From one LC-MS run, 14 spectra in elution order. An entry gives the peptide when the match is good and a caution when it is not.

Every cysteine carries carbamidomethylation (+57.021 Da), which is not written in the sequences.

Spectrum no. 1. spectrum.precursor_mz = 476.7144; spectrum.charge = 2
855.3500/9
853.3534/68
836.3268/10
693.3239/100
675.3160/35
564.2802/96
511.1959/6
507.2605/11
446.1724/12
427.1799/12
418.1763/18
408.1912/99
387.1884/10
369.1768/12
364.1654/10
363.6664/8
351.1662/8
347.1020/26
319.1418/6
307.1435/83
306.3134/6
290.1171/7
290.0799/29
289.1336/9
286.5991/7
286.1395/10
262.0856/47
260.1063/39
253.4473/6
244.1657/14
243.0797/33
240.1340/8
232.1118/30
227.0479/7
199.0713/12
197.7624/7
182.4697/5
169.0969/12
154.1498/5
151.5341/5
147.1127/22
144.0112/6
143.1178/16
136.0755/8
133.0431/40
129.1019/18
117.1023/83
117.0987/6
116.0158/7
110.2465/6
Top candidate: VCEGVTCK
Reliability: 0.99
Also possible: nothing close
Ions assigned:
y1+: 147.11
y2+: 307.14
y3+: 408.19
y4+: 507.26
y5+: 564.28
y6+: 693.32
y7+: 853.35
y7++: 427.18
b2+: 260.11
b4+: 446.17
y1-H2O+: 129.10
y2-H2O+: 289.13
y2-NH3+: 290.12
y6-H2O+: 675.32
y7-NH3+: 836.33
y7-H2O++: 418.18
a2+: 232.11
int TC: 262.09
int EGV: 286.14
int CE: 290.08
int CEG: 347.10
int EGVT: 387.19
immonium C(cam): 133.04

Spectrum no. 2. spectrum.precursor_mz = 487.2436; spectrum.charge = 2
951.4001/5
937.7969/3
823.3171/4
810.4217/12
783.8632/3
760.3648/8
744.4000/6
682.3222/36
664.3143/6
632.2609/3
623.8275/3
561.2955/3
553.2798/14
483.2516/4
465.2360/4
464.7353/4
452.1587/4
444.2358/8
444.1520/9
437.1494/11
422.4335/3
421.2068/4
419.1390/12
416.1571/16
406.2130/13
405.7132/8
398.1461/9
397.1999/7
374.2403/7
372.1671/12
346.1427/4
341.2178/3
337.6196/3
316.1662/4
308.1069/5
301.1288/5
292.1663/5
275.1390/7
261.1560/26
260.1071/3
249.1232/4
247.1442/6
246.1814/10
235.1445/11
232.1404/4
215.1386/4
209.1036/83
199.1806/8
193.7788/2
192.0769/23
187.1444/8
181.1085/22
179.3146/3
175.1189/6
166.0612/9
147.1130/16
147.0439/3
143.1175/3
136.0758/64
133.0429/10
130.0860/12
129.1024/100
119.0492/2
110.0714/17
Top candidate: YKEFCVK
Reliability: 0.99
Also possible: nothing close
Ions assigned:
y1+: 147.11
y2+: 246.18
y3+: 406.21
y4+: 553.28
y5+: 682.32
y6+: 810.42
y6++: 405.71
b2+: 292.17
b3+: 421.21
y1-H2O+: 129.10
y1-NH3+: 130.09
y5-H2O+: 664.31
y6-NH3++: 397.20
b2-NH3+: 275.14
int EFC-H2O: 419.14
int EFC: 437.15
immonium C(cam): 133.04
immonium Y: 136.08

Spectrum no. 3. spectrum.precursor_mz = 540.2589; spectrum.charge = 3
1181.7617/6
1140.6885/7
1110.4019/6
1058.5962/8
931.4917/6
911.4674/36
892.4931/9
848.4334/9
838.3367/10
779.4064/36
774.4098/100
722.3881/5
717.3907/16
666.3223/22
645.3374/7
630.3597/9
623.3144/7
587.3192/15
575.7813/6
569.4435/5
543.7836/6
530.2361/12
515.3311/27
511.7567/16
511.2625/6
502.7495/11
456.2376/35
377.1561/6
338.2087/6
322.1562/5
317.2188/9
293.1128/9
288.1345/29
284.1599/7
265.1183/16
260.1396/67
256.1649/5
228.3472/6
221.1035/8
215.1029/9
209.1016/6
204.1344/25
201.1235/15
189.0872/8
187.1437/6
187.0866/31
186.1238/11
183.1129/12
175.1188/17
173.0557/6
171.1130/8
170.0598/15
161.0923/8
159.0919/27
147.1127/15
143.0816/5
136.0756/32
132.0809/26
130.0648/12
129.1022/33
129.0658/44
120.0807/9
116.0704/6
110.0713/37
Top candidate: TWYEQHGSDLNLR
Reliability: 0.99
Also possible: nothing close
Ions assigned:
y1+: 175.12
y4+: 515.33
y5+: 630.36
y6+: 717.39
y7+: 774.41
y8+: 911.47
y8++: 456.24
y11++: 666.32
b2+: 288.13
y9-H2O++: 511.26
y9-NH3++: 511.76
y10-H2O++: 575.78
a2+: 260.14
int YE-CO: 265.12
int YE: 293.11
immonium H: 110.07
immonium Y: 136.08
immonium W: 159.09

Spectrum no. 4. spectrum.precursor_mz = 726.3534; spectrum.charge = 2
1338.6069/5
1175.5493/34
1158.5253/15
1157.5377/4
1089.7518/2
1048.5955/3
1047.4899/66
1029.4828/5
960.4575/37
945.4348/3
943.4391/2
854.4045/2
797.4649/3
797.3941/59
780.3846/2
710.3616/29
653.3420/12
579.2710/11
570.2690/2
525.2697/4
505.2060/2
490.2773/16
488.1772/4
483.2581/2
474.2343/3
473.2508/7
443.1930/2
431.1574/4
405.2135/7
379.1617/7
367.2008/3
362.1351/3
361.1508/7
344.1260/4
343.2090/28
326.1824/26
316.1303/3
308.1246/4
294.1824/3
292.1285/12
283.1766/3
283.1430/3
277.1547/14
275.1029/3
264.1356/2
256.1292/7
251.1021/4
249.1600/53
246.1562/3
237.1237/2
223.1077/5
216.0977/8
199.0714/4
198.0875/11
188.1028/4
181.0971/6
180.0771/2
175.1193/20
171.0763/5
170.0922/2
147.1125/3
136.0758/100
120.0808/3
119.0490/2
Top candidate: LYQSYSGYFPAR
Reliability: 0.99
Also possible: nothing close
Ions assigned:
y1+: 175.12
y2+: 246.16
y3+: 343.21
y4+: 490.28
y5+: 653.34
y6+: 710.36
y7+: 797.39
y8+: 960.46
y9+: 1047.49
y10+: 1175.55
y11+: 1338.61
b2+: 277.15
b3+: 405.21
y3-NH3+: 326.18
y4-NH3+: 473.25
y8-NH3+: 943.44
y9-H2O+: 1029.48
y10-H2O+: 1157.54
y10-NH3+: 1158.53
y10-H2O++: 579.27
b4-H2O+: 474.23
a2+: 249.16
int QS-CO: 188.10
int QS-H2O: 198.09
int QS: 216.10
int SY-CO: 223.11
int SY: 251.10
int YQ-CO: 264.14
int YQ: 292.13
int YSG: 308.12
int YQS-H2O: 361.15
int YQS: 379.16
immonium F: 120.08
immonium Y: 136.08

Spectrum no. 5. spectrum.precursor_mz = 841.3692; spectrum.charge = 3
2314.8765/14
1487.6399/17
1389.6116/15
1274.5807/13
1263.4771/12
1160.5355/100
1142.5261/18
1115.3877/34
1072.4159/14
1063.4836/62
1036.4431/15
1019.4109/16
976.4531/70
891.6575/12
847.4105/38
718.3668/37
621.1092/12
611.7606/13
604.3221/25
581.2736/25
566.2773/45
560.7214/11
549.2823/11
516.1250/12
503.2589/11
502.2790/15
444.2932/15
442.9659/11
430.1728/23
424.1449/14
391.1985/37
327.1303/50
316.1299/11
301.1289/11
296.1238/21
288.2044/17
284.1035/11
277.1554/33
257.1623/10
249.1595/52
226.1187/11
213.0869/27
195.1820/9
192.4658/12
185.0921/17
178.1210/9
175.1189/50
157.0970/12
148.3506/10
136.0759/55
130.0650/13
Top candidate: YLNWESDQPDNPSEENCGVIR
Reliability: 0.99
Also possible: nothing close
From protein: C-type mannose receptor 2 (MRC2, Q9UBG0)
Position in protein: 319-339
Ions assigned:
y1+: 175.12
y2+: 288.20
y4+: 444.29
y5+: 604.32
y6+: 718.37
y7+: 847.41
y8+: 976.45
y9+: 1063.48
y10+: 1160.54
y11+: 1274.58
y12+: 1389.61
b2+: 277.16
b3+: 391.20
b8+: 1036.44
y10-H2O+: 1142.53
b8-NH3+: 1019.41
a2+: 249.16
int GV: 157.10
int PS: 185.09
int PD: 213.09
int QP: 226.12
int NW: 301.13
int WE: 316.13
int PDN: 327.13
int NWE: 430.17
immonium Y: 136.08

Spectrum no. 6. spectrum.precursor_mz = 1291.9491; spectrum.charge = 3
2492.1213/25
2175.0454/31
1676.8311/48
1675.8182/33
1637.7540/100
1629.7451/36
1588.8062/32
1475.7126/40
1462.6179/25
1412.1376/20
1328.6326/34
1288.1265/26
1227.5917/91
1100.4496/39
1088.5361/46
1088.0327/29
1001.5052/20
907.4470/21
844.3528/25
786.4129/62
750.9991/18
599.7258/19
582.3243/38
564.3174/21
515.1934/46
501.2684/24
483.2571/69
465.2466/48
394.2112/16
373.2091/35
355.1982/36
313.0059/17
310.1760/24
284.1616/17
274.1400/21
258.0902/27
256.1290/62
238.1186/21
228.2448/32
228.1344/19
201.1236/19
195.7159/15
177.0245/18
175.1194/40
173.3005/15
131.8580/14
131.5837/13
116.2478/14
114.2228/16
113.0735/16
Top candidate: ATTVAGVPCQEWAAQEPHQHSIFTPETNPQSGLER
Reliability: 0.90
Also possible: nothing close
Ions assigned:
y1+: 175.12
y7+: 786.41
y9+: 1001.51
y11+: 1227.59
y12+: 1328.63
y13+: 1475.71
y14+: 1588.81
y15+: 1675.82
y19+: 2175.05
y19++: 1088.03
y28++: 1637.75
b3+: 274.14
b4+: 373.21
b6+: 501.27
b3-H2O+: 256.13
b4-H2O+: 355.20
b6-H2O+: 483.26
b7-H2O+: 582.32
int TV: 201.12
int VAG: 228.13
int PC: 258.09
int PCQE: 515.19
y19++ 13C: 1088.54
y15+ 13C: 1676.83

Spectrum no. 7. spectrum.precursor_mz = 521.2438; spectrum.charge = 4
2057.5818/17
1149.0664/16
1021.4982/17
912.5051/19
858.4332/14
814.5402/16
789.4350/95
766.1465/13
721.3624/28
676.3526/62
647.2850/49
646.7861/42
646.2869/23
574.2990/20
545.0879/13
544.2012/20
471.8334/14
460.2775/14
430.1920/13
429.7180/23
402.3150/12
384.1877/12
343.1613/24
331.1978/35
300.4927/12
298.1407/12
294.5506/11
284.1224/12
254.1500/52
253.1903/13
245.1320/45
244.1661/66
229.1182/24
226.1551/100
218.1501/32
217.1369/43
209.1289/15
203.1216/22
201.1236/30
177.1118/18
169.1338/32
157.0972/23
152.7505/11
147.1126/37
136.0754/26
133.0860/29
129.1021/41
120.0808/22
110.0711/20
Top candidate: IMVGADSVQCYHFGWSPK
Reliability: 0.90
Also possible: nothing close
Ions assigned:
y1+: 147.11
y2+: 244.17
y3+: 331.20
y5+: 574.30
y6+: 721.36
y7+: 858.43
y7++: 429.72
y8+: 1021.50
b2+: 245.13
y1-H2O+: 129.10
y2-H2O+: 226.16
y3-H2O++: 157.10
y10-H2O++: 646.29
y10-NH3++: 646.79
a2+: 217.14
int VGAD: 343.16
int DSVQ: 430.19
immonium H: 110.07
immonium F: 120.08
immonium Y: 136.08
y10-NH3++ 13C: 647.29

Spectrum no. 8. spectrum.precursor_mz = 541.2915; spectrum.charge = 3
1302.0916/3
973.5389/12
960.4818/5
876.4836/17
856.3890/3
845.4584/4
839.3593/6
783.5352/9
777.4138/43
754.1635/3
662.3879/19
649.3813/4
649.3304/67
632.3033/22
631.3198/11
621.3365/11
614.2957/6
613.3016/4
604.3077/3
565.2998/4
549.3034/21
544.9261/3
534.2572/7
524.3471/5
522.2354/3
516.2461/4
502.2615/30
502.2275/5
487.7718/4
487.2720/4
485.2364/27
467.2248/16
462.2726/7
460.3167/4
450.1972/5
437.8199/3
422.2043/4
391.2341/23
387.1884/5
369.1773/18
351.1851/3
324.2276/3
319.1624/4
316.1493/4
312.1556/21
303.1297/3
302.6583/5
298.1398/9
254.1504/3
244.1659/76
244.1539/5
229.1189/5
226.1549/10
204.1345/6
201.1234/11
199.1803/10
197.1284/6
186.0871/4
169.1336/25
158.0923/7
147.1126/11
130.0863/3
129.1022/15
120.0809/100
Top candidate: KATSNFPVDLSAFPK
Reliability: 0.99
Also possible: nothing close
Ions assigned:
y1+: 147.11
y2+: 244.17
y3+: 391.23
y4+: 462.27
y5+: 549.30
y6+: 662.39
y7+: 777.41
y8+: 876.48
y9+: 973.54
y9++: 487.27
b5+: 502.26
b6+: 649.33
b8+: 845.46
b9+: 960.48
y1-H2O+: 129.10
y1-NH3+: 130.09
y2-H2O+: 226.15
b5-NH3+: 485.24
b6-H2O+: 631.32
b6-NH3+: 632.30
a6+: 621.34
int PV-CO: 169.13
int PV: 197.13
int LS: 201.12
int DL: 229.12
int DLS-H2O: 298.14
int TSN: 303.13
int PVD: 312.16
int DLS: 316.15
int DLSA: 387.19
int TSNF: 450.20
immonium F: 120.08
y9++ 13C: 487.77

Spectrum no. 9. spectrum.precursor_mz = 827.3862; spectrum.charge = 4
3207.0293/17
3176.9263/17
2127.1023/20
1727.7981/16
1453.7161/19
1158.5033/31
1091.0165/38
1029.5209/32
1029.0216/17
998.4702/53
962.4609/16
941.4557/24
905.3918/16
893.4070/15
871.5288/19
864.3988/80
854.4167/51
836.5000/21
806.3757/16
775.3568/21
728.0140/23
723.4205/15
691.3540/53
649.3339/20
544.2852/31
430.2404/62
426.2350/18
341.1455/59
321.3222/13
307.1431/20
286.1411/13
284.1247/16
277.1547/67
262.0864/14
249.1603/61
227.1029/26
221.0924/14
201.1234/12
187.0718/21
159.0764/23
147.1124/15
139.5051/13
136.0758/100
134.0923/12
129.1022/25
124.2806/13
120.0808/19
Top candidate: IYVDAVINHMTGSGVSAGTSSTCGSYFNPGTR
Reliability: 0.90
Also possible: nothing close
Ions assigned:
y4+: 430.24
y5+: 544.29
y6+: 691.35
y7+: 854.42
y8+: 941.46
y9+: 998.47
y10+: 1158.50
b2+: 277.15
a2+: 249.16
int TG: 159.08
int DA: 187.07
int TC: 262.09
int VDA: 286.14
immonium F: 120.08
immonium Y: 136.08

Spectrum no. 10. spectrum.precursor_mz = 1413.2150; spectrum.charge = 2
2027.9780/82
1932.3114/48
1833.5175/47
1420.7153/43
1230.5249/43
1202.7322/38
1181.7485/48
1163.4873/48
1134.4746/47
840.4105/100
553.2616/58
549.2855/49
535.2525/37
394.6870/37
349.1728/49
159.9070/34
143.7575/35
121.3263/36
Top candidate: ESGPSLVKPSQTLSLTCTVSGFSLSDK
Reliability: 0.60
Also possible: nothing close
Ions assigned:
y3+: 349.17
y5+: 549.29
y8+: 840.41
y19+: 2027.98
b6-H2O+: 553.26

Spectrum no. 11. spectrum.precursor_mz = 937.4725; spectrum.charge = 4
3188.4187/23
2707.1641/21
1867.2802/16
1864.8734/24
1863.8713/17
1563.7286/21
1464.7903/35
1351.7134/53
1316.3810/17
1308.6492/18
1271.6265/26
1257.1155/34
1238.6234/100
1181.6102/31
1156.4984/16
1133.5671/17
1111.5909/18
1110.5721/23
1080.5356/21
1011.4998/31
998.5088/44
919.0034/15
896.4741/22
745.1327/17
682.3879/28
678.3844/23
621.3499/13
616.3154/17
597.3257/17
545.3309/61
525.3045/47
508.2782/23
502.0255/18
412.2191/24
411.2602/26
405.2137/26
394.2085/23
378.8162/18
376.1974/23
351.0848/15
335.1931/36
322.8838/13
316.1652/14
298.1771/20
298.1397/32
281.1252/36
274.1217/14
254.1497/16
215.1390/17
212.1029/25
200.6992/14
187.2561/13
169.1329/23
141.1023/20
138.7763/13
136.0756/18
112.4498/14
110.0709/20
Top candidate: FSVAIQTCLITPAEGPVVTAQYECLGCVHPISTK
Reliability: 0.90
Also possible: nothing close
Ions assigned:
y3+: 335.19
y5+: 545.33
y6+: 682.39
y9+: 998.51
y10+: 1111.59
y11+: 1271.63
y13+: 1563.73
y16+: 1863.87
y23++: 1257.12
b4+: 405.21
b3-H2O+: 316.17
int GPV: 254.15
int PAE: 298.14
int PIS: 298.18
immonium H: 110.07
immonium Y: 136.08
y16+ 13C: 1864.87

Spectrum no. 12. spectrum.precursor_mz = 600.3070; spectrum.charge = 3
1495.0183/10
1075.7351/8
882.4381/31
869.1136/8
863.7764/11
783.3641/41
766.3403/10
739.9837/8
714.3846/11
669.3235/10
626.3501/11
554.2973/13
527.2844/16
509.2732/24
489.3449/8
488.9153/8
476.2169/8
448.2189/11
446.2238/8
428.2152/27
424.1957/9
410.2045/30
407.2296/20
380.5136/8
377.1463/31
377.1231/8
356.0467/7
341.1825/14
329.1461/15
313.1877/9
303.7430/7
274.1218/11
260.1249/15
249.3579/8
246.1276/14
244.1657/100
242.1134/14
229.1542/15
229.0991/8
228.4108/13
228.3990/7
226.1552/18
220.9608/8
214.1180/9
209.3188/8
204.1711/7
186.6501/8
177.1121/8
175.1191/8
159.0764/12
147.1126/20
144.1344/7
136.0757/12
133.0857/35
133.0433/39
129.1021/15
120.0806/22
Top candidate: TGTVSVVCLVNDFYPK
Reliability: 0.99
Also possible: nothing close
Ions assigned:
y1+: 147.11
y2+: 244.17
y3+: 407.23
y4+: 554.30
y5+: 669.32
y6+: 783.36
y7+: 882.44
b2+: 159.08
b3+: 260.12
b5+: 446.22
y1-H2O+: 129.10
y2-H2O+: 226.16
y6-NH3+: 766.34
b3-H2O+: 242.11
b4-H2O+: 341.18
b5-H2O+: 428.22
b6-H2O+: 527.28
b7-H2O+: 626.35
int VN: 214.12
int CL-CO: 246.13
int CL: 274.12
int VND: 329.15
int NDF: 377.15
int VNDF: 476.22
immonium F: 120.08
immonium C(cam): 133.04
immonium Y: 136.08

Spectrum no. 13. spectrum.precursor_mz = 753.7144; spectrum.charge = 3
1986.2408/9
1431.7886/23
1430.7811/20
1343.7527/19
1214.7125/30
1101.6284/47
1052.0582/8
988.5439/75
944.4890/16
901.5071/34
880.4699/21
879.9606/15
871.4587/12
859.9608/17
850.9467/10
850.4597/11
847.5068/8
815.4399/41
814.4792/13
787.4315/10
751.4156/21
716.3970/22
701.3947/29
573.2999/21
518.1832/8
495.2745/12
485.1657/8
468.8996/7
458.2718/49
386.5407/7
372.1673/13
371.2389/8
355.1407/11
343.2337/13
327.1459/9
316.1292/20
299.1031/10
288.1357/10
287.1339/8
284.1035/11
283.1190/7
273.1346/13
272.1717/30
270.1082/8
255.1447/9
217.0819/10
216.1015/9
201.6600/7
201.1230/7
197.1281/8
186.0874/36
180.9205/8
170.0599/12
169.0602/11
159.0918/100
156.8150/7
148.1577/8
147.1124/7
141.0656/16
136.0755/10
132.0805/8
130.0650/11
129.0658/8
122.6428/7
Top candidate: ANWEEGAASELLSSLKDSVPR
Reliability: 0.99
Also possible: nothing close
Ions assigned:
y2+: 272.17
y3+: 371.24
y4+: 458.27
y5+: 573.30
y6+: 701.39
y7+: 814.48
y8+: 901.51
y9+: 988.54
y10+: 1101.63
y11+: 1214.71
y12+: 1343.75
y13+: 1430.78
y14++: 751.42
y16++: 815.44
y17++: 879.96
y18++: 944.49
b2+: 186.09
b3+: 372.17
y2-NH3+: 255.14
y17-NH3++: 871.46
b2-NH3+: 169.06
b3-NH3+: 355.14
int GA: 129.07
int VP: 197.13
int LS: 201.12
int SE: 217.08
int GAAS: 287.13
int WE-CO: 288.14
int WE: 316.13
immonium W: 159.09
y17++ 13C: 880.47
y13+ 13C: 1431.79

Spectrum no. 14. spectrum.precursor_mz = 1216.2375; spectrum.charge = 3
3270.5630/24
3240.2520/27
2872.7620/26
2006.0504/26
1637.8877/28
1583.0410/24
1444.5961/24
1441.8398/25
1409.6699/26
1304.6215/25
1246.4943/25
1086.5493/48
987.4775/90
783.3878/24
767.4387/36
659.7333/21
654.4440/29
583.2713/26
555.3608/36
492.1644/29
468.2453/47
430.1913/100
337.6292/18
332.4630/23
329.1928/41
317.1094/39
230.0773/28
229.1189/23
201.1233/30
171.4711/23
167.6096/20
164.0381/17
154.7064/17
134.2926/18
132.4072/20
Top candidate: LSNDIM[Oxidation]GSYDEMKLDYTNNLNIVGFSLDFSSK
Reliability: 0.35
Also possible: LSNDIMGSYDEM[Oxidation]KLDYTNNLNIVGFSLDFSSK (0.25)
Ions assigned (best match):
y4+: 468.25
y5+: 583.27
y7+: 783.39
y9+: 987.48
y10+: 1086.55
b2+: 201.12
b4+: 430.19
int SND: 317.11
Looks chimeric with: VEYELSEEGDEPQYLDLPSTATSVNIPDLLPGR (3+), giving b2+ 229.12, y3+ 329.19, y5+ 555.36, y7+ 767.44, y16+ 1637.89

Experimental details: Enzyme: trypsin. Instrument: Q Exactive.